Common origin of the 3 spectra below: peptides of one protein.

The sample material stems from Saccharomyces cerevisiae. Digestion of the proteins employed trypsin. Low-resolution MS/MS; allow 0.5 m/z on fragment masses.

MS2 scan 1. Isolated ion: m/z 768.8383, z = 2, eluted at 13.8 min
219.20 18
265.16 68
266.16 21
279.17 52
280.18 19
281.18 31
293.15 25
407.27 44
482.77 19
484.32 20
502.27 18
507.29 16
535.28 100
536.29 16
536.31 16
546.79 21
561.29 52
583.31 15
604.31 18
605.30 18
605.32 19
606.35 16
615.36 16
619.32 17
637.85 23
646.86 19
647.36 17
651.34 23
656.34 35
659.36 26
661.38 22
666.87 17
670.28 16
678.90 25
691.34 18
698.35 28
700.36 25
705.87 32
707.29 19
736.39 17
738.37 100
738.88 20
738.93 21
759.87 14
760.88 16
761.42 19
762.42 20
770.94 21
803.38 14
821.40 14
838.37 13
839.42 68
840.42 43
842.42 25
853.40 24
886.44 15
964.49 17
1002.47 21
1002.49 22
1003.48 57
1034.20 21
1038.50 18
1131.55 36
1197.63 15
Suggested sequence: YEIEYTSDEKPY (confidence 0.99)
Fragment matches: 265.16 -> a(2), 279.17 -> y(2), 293.15 -> b(2), 407.27 -> y(3), 507.29 -> a(4), 535.28 -> b(4), 536.31 -> y(4), 651.34 -> y(5), 670.28 -> a(5), 698.35 -> b(5), 738.37 -> y(6), 759.87 -> precursor-H2O++, 821.40 -> y(7)-H2O, 839.42 -> y(7), 840.42 -> y(7) 13C, 886.44 -> b(7), 1002.49 -> y(8), 1131.55 -> y(9)

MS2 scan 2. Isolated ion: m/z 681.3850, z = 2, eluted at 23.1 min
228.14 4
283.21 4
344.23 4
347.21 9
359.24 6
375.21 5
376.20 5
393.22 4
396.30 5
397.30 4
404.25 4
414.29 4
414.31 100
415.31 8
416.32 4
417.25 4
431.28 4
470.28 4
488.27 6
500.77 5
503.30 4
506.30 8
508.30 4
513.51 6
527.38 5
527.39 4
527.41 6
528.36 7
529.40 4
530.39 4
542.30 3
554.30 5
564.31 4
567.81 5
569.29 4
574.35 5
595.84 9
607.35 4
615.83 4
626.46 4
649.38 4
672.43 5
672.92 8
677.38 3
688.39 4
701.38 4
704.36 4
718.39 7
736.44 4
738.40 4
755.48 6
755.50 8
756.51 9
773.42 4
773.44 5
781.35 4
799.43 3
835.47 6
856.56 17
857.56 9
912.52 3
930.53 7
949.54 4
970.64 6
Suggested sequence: SASFLTEVIPGKL (confidence 0.99)
Fragment matches: 228.14 -> b(3)-H2O, 375.21 -> b(4)-H2O, 393.22 -> b(4), 396.30 -> y(4)-H2O, 414.31 -> y(4), 415.31 -> y(4) 13C, 488.27 -> b(5)-H2O, 506.30 -> b(5), 527.41 -> y(5), 607.35 -> b(6), 626.46 -> y(6), 718.39 -> b(7)-H2O, 736.44 -> b(7), 755.50 -> y(7), 835.47 -> b(8), 856.56 -> y(8), 857.56 -> y(8) 13C, 930.53 -> b(9)-H2O

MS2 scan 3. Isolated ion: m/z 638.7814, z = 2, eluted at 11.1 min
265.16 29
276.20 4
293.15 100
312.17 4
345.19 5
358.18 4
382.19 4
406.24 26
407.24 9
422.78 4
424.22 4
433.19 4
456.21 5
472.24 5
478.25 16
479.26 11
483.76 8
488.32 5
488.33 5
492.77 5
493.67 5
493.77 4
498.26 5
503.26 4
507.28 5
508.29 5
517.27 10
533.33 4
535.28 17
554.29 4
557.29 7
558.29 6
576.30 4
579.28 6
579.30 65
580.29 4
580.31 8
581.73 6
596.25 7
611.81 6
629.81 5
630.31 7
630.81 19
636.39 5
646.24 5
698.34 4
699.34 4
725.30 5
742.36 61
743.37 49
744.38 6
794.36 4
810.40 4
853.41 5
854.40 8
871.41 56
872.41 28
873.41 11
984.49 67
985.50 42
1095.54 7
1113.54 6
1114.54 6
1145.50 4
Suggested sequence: YEIEYTSDEK (confidence 0.99)
Fragment matches: 265.16 -> a(2), 276.20 -> y(2), 293.15 -> b(2), 406.24 -> b(3), 407.24 -> b(3) 13C, 478.25 -> y(4), 492.77 -> y(8)++, 507.28 -> a(4), 517.27 -> b(4)-H2O, 535.28 -> b(4), 557.29 -> y(9)++, 579.30 -> y(5), 580.29 -> y(5) 13C, 629.81 -> precursor-H2O++, 698.34 -> b(5), 725.30 -> y(6)-NH3, 742.36 -> y(6), 853.41 -> y(7)-H2O, 854.40 -> y(7)-NH3, 871.41 -> y(7), 872.41 -> y(7) 13C, 984.49 -> y(8), 985.50 -> y(8) 13C, 1095.54 -> y(9)-H2O, 1113.54 -> y(9)

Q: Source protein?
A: Endopolyphosphatase (PPN1, Q04119).

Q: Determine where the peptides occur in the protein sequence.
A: SASFLTEVIPGKL (263-275), YEIEYTSDEK (623-632), YEIEYTSDEKPY (623-634).

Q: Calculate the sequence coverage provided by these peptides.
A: 4% coverage, from 25 of 674 residues.